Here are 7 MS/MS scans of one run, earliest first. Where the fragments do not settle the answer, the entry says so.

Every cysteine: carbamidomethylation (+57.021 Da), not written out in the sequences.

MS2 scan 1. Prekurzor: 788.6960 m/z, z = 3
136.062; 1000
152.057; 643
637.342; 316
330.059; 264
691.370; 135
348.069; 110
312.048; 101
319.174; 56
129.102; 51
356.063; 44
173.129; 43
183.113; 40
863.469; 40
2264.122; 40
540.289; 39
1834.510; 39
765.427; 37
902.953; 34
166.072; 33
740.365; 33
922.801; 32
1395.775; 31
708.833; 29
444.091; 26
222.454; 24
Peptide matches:
1. VT[Phospho]ENGGSPQGIKS[Phospho]PSKPPGPNR [0.20]
2. VTENGGS[Phospho]PQGIKS[Phospho]PSKPPGPNR [0.15]
3. VTENGGSPQGIKS[Phospho]PS[Phospho]KPPGPNR [0.05]
4. VT[Phospho]ENGGS[Phospho]PQGIKSPSKPPGPNR [0.05]
Assignments for the first candidate:
136.062; 1000 = ?
152.057; 643 = ?
637.342; 316 = y6+
330.059; 264 = ?
691.370; 135 = ?
348.069; 110 = ?
312.048; 101 = ?
319.174; 56 = y6++
129.102; 51 = ?
356.063; 44 = ?
173.129; 43 = ?
183.113; 40 = b2-H3PO4+
863.469; 40 = ?
2264.122; 40 = ?
540.289; 39 = y5+
1834.510; 39 = ?
765.427; 37 = y7+
902.953; 34 = ?
166.072; 33 = ?
740.365; 33 = ?
922.801; 32 = ?
1395.775; 31 = ?
708.833; 29 = ?
444.091; 26 = ?
222.454; 24 = ?

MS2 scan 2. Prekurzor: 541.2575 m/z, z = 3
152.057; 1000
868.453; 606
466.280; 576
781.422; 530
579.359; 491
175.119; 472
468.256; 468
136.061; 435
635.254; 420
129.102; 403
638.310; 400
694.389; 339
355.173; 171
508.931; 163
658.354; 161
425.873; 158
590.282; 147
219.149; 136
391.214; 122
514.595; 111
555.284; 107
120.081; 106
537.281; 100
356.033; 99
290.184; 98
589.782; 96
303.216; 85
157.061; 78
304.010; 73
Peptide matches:
1. RES[Phospho]LSTSSDLYKR [0.95]
Backbone bonds with an ion: 7 of 12
Assignments:
152.057; 1000 = ?
868.453; 606 = y7+
466.280; 576 = y3+
781.422; 530 = y6+
579.359; 491 = y4+
175.119; 472 = y1+
468.256; 468 = b4-H3PO4+
136.061; 435 = ?
635.254; 420 = b5-H2O+
129.102; 403 = ?
638.310; 400 = ?
694.389; 339 = y5+
355.173; 171 = b3-H3PO4+
508.931; 163 = ?
658.354; 161 = ?
425.873; 158 = ?
590.282; 147 = ?
219.149; 136 = ?
391.214; 122 = y6++
514.595; 111 = ?
555.284; 107 = b5-H3PO4+
120.081; 106 = ?
537.281; 100 = ?
356.033; 99 = ?
290.184; 98 = y4++
589.782; 96 = ?
303.216; 85 = y2+
157.061; 78 = ?
304.010; 73 = ?

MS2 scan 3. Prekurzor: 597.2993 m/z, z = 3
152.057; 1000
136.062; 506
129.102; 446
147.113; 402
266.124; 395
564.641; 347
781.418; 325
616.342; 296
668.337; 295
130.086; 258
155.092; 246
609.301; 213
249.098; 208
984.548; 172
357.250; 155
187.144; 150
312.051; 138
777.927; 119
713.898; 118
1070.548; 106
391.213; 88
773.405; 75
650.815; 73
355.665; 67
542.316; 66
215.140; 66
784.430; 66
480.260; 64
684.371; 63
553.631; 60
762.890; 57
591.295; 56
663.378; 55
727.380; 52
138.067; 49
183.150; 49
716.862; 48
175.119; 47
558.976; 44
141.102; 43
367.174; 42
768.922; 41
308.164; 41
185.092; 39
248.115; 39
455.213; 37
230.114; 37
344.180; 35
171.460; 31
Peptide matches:
1. HQTLEVSLSRDS[Phospho]PLK [0.85]
2. HQTLEVSLS[Phospho]RDSPLK [0.15]
Backbone bonds with an ion: 6 of 14
Assignments for the first candidate:
152.057; 1000 = ?
136.062; 506 = ?
129.102; 446 = y1-H2O+
147.113; 402 = y1+
266.124; 395 = b2+
564.641; 347 = parent-H3PO4+++
781.418; 325 = ?
616.342; 296 = ?
668.337; 295 = b12-H3PO4++
130.086; 258 = y1-NH3+
155.092; 246 = ?
609.301; 213 = b5+
249.098; 208 = b2-NH3+
984.548; 172 = y9-H3PO4+
357.250; 155 = y3+
187.144; 150 = internal TL-CO
312.051; 138 = ?
777.927; 119 = y14-H3PO4++
713.898; 118 = y13-H3PO4++
1070.548; 106 = ?
391.213; 88 = ?
773.405; 75 = b14-H3PO4++
650.815; 73 = ?
355.665; 67 = ?
542.316; 66 = y10-H3PO4++
215.140; 66 = internal TL
784.430; 66 = y7-H3PO4+
480.260; 64 = b4+
684.371; 63 = ?
553.631; 60 = ?
762.890; 57 = y13++
591.295; 56 = y10++
663.378; 55 = y12-H3PO4++
727.380; 52 = ?
138.067; 49 = ?
183.150; 49 = ?
716.862; 48 = b13-H3PO4++
175.119; 47 = ?
558.976; 44 = ?
141.102; 43 = ?
367.174; 42 = b3+
768.922; 41 = ?
308.164; 41 = ?
185.092; 39 = ?
248.115; 39 = b2-H2O+
455.213; 37 = ?
230.114; 37 = internal QT
344.180; 35 = internal TLE
171.460; 31 = ?

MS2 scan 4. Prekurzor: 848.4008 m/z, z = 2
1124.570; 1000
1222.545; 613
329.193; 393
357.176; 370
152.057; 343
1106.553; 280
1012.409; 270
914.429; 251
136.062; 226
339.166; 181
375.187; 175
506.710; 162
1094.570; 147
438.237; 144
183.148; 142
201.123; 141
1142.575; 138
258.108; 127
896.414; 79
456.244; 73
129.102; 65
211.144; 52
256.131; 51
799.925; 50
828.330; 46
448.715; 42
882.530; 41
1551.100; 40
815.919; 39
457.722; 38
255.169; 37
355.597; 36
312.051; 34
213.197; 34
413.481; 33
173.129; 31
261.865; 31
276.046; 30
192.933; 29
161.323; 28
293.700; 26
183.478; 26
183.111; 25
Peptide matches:
1. VTSSVPLPSGSTSS[Phospho]PGR [0.70]
2. VTSSVPLPSGST[Phospho]SSPGR [0.05]
3. VTSSVPLPSGS[Phospho]TSSPGR [0.05]
4. VTSSVPLPSGSTS[Phospho]SPGR [0.05]
Assignments for the first candidate:
1124.570; 1000 = y12-H3PO4+
1222.545; 613 = y12+
329.193; 393 = y3+
357.176; 370 = b4-H2O+
152.057; 343 = ?
1106.553; 280 = ?
1012.409; 270 = y10+
914.429; 251 = y10-H3PO4+
136.062; 226 = ?
339.166; 181 = ?
375.187; 175 = b4+
506.710; 162 = y10++
1094.570; 147 = ?
438.237; 144 = ?
183.148; 142 = internal PL-CO
201.123; 141 = b2+
1142.575; 138 = ?
258.108; 127 = ?
896.414; 79 = ?
456.244; 73 = b5-H2O+
129.102; 65 = ?
211.144; 52 = internal PL
256.131; 51 = ?
799.925; 50 = ?
828.330; 46 = y8+
448.715; 42 = ?
882.530; 41 = ?
1551.100; 40 = ?
815.919; 39 = ?
457.722; 38 = y10-H3PO4++
255.169; 37 = ?
355.597; 36 = ?
312.051; 34 = ?
213.197; 34 = ?
413.481; 33 = ?
173.129; 31 = a2+
261.865; 31 = ?
276.046; 30 = ?
192.933; 29 = ?
161.323; 28 = ?
293.700; 26 = ?
183.478; 26 = ?
183.111; 25 = b2-H2O+

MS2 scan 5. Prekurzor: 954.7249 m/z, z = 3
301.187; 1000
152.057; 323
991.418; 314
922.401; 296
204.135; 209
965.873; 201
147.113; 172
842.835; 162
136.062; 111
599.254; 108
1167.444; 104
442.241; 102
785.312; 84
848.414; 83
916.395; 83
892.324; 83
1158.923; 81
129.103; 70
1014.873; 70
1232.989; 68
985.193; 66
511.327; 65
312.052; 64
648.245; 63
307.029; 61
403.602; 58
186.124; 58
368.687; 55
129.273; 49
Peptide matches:
1. GRLDSSEMDHS[Phospho]ENEDYTMSSPLPGK [0.80]
Assignments:
301.187; 1000 = y3+
152.057; 323 = ?
991.418; 314 = b9+
922.401; 296 = ?
204.135; 209 = y2+
965.873; 201 = ?
147.113; 172 = y1+
842.835; 162 = b15-H3PO4++
136.062; 111 = ?
599.254; 108 = b11-H3PO4++
1167.444; 104 = y20++
442.241; 102 = b4+
785.312; 84 = b14-H3PO4++
848.414; 83 = ?
916.395; 83 = ?
892.324; 83 = ?
1158.923; 81 = ?
129.103; 70 = y1-H2O+
1014.873; 70 = b17-H2O++
1232.989; 68 = ?
985.193; 66 = ?
511.327; 65 = y5+
312.052; 64 = ?
648.245; 63 = b11++
307.029; 61 = ?
403.602; 58 = ?
186.124; 58 = y2-H2O+
368.687; 55 = ?
129.273; 49 = ?

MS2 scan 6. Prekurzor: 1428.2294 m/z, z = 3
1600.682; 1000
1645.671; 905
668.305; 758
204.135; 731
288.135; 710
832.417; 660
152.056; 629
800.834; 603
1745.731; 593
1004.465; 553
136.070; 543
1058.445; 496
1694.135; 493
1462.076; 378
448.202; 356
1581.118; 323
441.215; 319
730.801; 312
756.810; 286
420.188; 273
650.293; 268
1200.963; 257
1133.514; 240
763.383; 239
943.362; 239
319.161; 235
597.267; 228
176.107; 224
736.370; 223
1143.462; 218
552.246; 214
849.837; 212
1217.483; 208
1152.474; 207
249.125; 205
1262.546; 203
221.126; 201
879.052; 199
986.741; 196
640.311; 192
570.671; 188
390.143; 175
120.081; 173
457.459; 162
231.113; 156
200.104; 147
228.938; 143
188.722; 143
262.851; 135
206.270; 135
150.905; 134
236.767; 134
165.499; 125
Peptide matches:
1. FTGYQAIQQQSSSETEGEGGNTADAS[Phospho]S[Phospho]EEEGDRVEEDGK [0.15]
2. FTGYQAIQQQS[Phospho]SSETEGEGGNTADASS[Phospho]EEEGDRVEEDGK [0.05]
3. FTGYQAIQQQSS[Phospho]SETEGEGGNTADASS[Phospho]EEEGDRVEEDGK [0.05]
4. FTGYQAIQQQSSS[Phospho]ETEGEGGNTADASS[Phospho]EEEGDRVEEDGK [0.05]
Assignments for the first candidate:
1600.682; 1000 = ?
1645.671; 905 = ?
668.305; 758 = b6+
204.135; 731 = y2+
288.135; 710 = b3-H2O+
832.417; 660 = y7+
152.056; 629 = ?
800.834; 603 = ?
1745.731; 593 = ?
1004.465; 553 = y9+
136.070; 543 = ?
1058.445; 496 = ?
1694.135; 493 = ?
1462.076; 378 = ?
448.202; 356 = y4+
1581.118; 323 = ?
441.215; 319 = ?
730.801; 312 = ?
756.810; 286 = ?
420.188; 273 = internal GYQA
650.293; 268 = b6-H2O+
1200.963; 257 = ?
1133.514; 240 = y10+
763.383; 239 = b7-H2O+
943.362; 239 = ?
319.161; 235 = y3+
597.267; 228 = b5+
176.107; 224 = ?
736.370; 223 = ?
1143.462; 218 = ?
552.246; 214 = ?
849.837; 212 = y15-H3PO4++
1217.483; 208 = ?
1152.474; 207 = ?
249.125; 205 = b2+
1262.546; 203 = y11+
221.126; 201 = a2+
879.052; 199 = ?
986.741; 196 = ?
640.311; 192 = a6+
570.671; 188 = ?
390.143; 175 = ?
120.081; 173 = Imm-F
457.459; 162 = ?
231.113; 156 = b2-H2O+
200.104; 147 = ?
228.938; 143 = ?
188.722; 143 = ?
262.851; 135 = ?
206.270; 135 = ?
150.905; 134 = ?
236.767; 134 = ?
165.499; 125 = ?

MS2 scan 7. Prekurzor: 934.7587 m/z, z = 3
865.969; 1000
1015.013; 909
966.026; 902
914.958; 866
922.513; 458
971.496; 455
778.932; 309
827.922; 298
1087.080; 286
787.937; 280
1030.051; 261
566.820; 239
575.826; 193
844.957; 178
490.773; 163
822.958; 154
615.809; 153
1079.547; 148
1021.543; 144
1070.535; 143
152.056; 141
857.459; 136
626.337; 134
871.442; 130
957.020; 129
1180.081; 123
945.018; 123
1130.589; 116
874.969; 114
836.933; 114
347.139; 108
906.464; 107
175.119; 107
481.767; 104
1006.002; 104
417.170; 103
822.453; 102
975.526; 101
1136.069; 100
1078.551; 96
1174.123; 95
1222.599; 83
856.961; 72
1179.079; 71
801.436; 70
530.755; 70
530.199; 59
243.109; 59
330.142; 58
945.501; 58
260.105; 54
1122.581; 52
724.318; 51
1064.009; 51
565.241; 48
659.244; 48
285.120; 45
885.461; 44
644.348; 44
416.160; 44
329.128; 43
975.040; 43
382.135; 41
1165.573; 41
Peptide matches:
1. AGMSSNQSISS[Phospho]PVLDAVPRT[Phospho]PSRER [0.60]
2. AGMSSNQSISS[Phospho]PVLDAVPRTPS[Phospho]RER [0.40]
Assignments for the first candidate:
865.969; 1000 = ?
1015.013; 909 = y18-H3PO4++
966.026; 902 = ?
914.958; 866 = y16-H3PO4++
922.513; 458 = ?
971.496; 455 = y17-H3PO4++
778.932; 309 = ?
827.922; 298 = y14-H2O++
1087.080; 286 = ?
787.937; 280 = y14-H3PO4++
1030.051; 261 = ?
566.820; 239 = ?
575.826; 193 = y10-H3PO4++
844.957; 178 = ?
490.773; 163 = y8-H3PO4++
822.958; 154 = ?
615.809; 153 = y10-H2O++
1079.547; 148 = ?
1021.543; 144 = ?
1070.535; 143 = ?
152.056; 141 = ?
857.459; 136 = ?
626.337; 134 = y5-H2O+
871.442; 130 = y15-H3PO4++
957.020; 129 = ?
1180.081; 123 = ?
945.018; 123 = ?
1130.589; 116 = ?
874.969; 114 = ?
836.933; 114 = y14++
347.139; 108 = b4+
906.464; 107 = ?
175.119; 107 = y1+
481.767; 104 = ?
1006.002; 104 = ?
417.170; 103 = internal SSNQ
822.453; 102 = ?
975.526; 101 = ?
1136.069; 100 = y20-H3PO4++
1078.551; 96 = ?
1174.123; 95 = ?
1222.599; 83 = ?
856.961; 72 = ?
1179.079; 71 = ?
801.436; 70 = ?
530.755; 70 = y8-H2O++
530.199; 59 = b6-H2O+
243.109; 59 = ?
330.142; 58 = internal SNQ
945.501; 58 = ?
260.105; 54 = b3+
1122.581; 52 = ?
724.318; 51 = ?
1064.009; 51 = y18++
565.241; 48 = ?
659.244; 48 = b7-NH3+
285.120; 45 = ?
885.461; 44 = ?
644.348; 44 = y5+
416.160; 44 = b5-H2O+
329.128; 43 = b4-H2O+
975.040; 43 = ?
382.135; 41 = ?
1165.573; 41 = ?

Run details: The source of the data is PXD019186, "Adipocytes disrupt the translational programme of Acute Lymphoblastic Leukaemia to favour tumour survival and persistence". Origin (species): Homo sapiens. Sample conditions: strain: Nalm-6; material: leukaemia cells isolated from co-culture; health: acute lymphoblastic leukaemia; medium: RPMI 1640 with 10% FBS; extract: phosphopeptides (TiO2 enrichment). The digest was prepared with trypsin. Spectra from Q Exactive.